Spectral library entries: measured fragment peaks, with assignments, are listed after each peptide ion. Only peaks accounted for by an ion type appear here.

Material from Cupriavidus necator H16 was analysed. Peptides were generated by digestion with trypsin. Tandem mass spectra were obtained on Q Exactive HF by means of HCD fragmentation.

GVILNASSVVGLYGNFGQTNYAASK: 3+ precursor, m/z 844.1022
186.087 <82> internal NA
199.180 <96> internal IL-CO
227.176 <86> internal IL
228.134 <111> internal LN
234.145 <285> y2
270.181 <629> b3
305.182 <223> y3
335.135 <94> internal YGN
341.218 <67> internal ILN
376.219 <245> y4
383.266 <94> b4
539.283 <141> y5
551.317 <66> b6-NH3
568.348 <82> b6
653.322 <202> y6
754.373 <417> y7
823.468 <132> b9-H2O
841.476 <105> b9
882.432 <157> y8
922.427 <71> y9-NH3
939.454 <999> y9
997.575 <115> b11
1086.521 <296> y10
1200.562 <175> y11
1240.551 <142> y12-NH3
1257.587 <539> y12
1403.627 <119> y13-NH3
1420.652 <305> y13
1590.755 <193> y15
1689.828 <106> y16
Assignment confidence: 0.99

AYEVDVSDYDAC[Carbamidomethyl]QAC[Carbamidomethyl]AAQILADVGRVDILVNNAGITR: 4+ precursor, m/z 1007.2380
276.166 <77> y2
289.096 <87> internal C[Carbamidomethyl]Q
293.113 <66> internal YE
303.112 <75> internal AC[Carbamidomethyl]A
344.145 <58> internal EVD
360.133 <88> internal AC[Carbamidomethyl]Q
364.150 <421> b3
431.170 <72> internal AC[Carbamidomethyl]QA
446.271 <118> y4
463.218 <161> b4
481.156 <63> internal SDYD
507.208 <48> internal YEVD
517.308 <88> y5
560.235 <79> b5-H2O
578.245 <332> b5
631.353 <114> y6
649.319 <71> a6
677.314 <386> b6
745.394 <405> y7
749.428 <151> y14^2
764.346 <92> b7
798.962 <310> y15^2
844.463 <328> y8
856.476 <241> y16^2
879.372 <87> b8
891.994 <520> y17^2
940.527 <101> y9-NH3
948.536 <999> y18^2
957.548 <167> y9
1005.078 <517> y19^2
1042.433 <105> b9
1060.598 <140> y20-NH3^2
1069.108 <497> y20^2
1104.629 <495> y21^2
1131.633 <55> y22-NH3^2
1140.146 <396> y22^2
1157.461 <98> b10
1185.659 <76> y11
1211.647 <91> y23-NH3^2
1220.160 <605> y23^2
1228.497 <88> b11
1255.679 <452> y24^2
1311.197 <81> y25-NH3^2
1319.710 <158> y25^2
1399.724 <128> y26^2
1435.244 <50> y27^2
1492.758 <65> y28^2
1587.623 <68> b14
Assignment confidence: 0.99

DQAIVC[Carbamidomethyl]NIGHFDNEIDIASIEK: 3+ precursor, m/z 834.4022
185.128 <51> internal AI
200.103 <371> internal QA
216.098 <69> a2
226.082 <98> b2-H2O
227.066 <175> b2-NH3
228.134 <70> internal NI
244.093 <999> b2
258.145 <77> y2-H2O
276.155 <104> y2
298.103 <102> b3-NH3
315.130 <879> b3
389.240 <55> y3
400.219 <74> a4
428.214 <170> b4
476.272 <164> y4
547.309 <151> y5
660.393 <126> y6
753.379 <59> y20^3
765.875 <74> y13^2
775.421 <138> y7
794.389 <93> y14^2
828.397 <92> precursor-H2O^3
888.505 <95> y8
907.951 <73> y16^2
979.454 <76> y17-NH3^2
987.965 <280> y17^2
1028.987 <57> y18-NH3^2
1037.499 <564> y18^2
1094.041 <238> y19^2
1129.561 <290> y20^2
1131.586 <76> y10
1246.618 <91> y11
1393.687 <138> y12
1530.743 <55> y13
1587.764 <151> y14
Assignment confidence: 0.99

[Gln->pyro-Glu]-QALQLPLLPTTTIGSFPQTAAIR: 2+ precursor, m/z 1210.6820
175.119 <30> y1
183.149 <31> internal LP-CO
211.144 <88> internal LP
242.150 <111> internal LQ
268.165 <35> a3
288.203 <21> y2
296.160 <99> b3
313.187 <71> internal ALQ
324.228 <86> internal LPL
359.240 <28> y3
396.224 <41> a4
424.219 <531> b4
430.277 <16> y4
437.312 <18> internal LPLL
509.308 <48> a5
531.326 <14> y5
537.303 <507> b5
617.327 <22> b6-NH3
634.356 <72> b6
719.444 <23> a7
747.441 <69> b7
756.437 <169> y7
780.923 <37> y15^2
837.457 <21> y16^2
860.524 <35> b8
903.505 <48> y8
942.535 <40> y18^2
990.537 <40> y9
999.074 <12> y19^2
1047.558 <180> y10
1160.642 <53> y11
1261.691 <49> y12
1362.739 <29> y13
1463.778 <20> y14
1542.831 <39> y15-H2O
1560.839 <999> y15
1673.924 <87> y16
1787.017 <11> y17
1884.061 <251> y18
Assignment confidence: 0.99

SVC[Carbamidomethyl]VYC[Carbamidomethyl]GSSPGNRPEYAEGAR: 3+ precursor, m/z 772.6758
159.113 <237> a2
169.098 <10> b2-H2O
175.119 <35> y1
187.108 <83> b2
232.111 <230> internal VC[Carbamidomethyl]-CO
260.106 <142> internal VC[Carbamidomethyl]
303.177 <42> y3
319.143 <12> a3
324.101 <12> internal YC[Carbamidomethyl]
347.138 <240> b3
418.211 <12> a4
423.171 <44> internal C[Carbamidomethyl]VY
446.207 <62> b4
609.272 <11> b5
650.305 <11> y12-NH3^2
658.821 <167> y12^2
666.321 <31> y6
702.335 <64> y13^2
745.854 <59> y14^2
746.353 <85> y14^2 13C
774.363 <359> y15^2
845.869 <20> y16-NH3^2
846.369 <25> y16-NH3^2 13C
854.379 <605> y16^2
892.415 <40> y8
926.903 <26> y17-H2O^2
927.400 <40> y17-NH3^2
935.911 <999> y17^2
985.445 <275> y18^2
1056.947 <13> y19-NH3^2
1065.461 <310> y19^2
1299.598 <10> y12-NH3
Assignment confidence: 0.99

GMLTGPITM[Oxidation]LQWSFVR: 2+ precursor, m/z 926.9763
155.082 <180> internal GP
161.074 <238> a2
175.119 <379> y1
183.149 <240> internal PI-CO
187.144 <91> internal LT-CO
189.069 <502> b2
197.129 <79> internal LT-H2O
211.144 <112> internal PI
215.139 <298> internal LT
256.129 <105> internal TGP
268.166 <92> internal GPI
274.188 <141> y2
302.153 <324> b3
369.213 <138> internal LTGP
403.201 <255> b4
421.256 <215> y3
442.212 <163> b5-H2O
460.223 <132> b5
508.288 <491> y4
665.371 <93> y11-CH4SO^2
688.365 <108> y11-H2O^2
694.368 <620> y5
697.369 <653> y11^2
725.880 <213> y12^2
776.405 <94> y13^2
822.425 <518> y6
935.510 <526> y7
1018.549 <233> y8-CH4SO
1082.546 <439> y8
1119.595 <492> y9-CH4SO
1183.594 <999> y9
1296.680 <125> y10
1329.733 <532> y11-CH4SO
1386.755 <586> y12-CH4SO
1393.731 <670> y11
1450.753 <668> y12
1487.803 <240> y13-CH4SO
1551.800 <321> y13
Assignment confidence: 0.99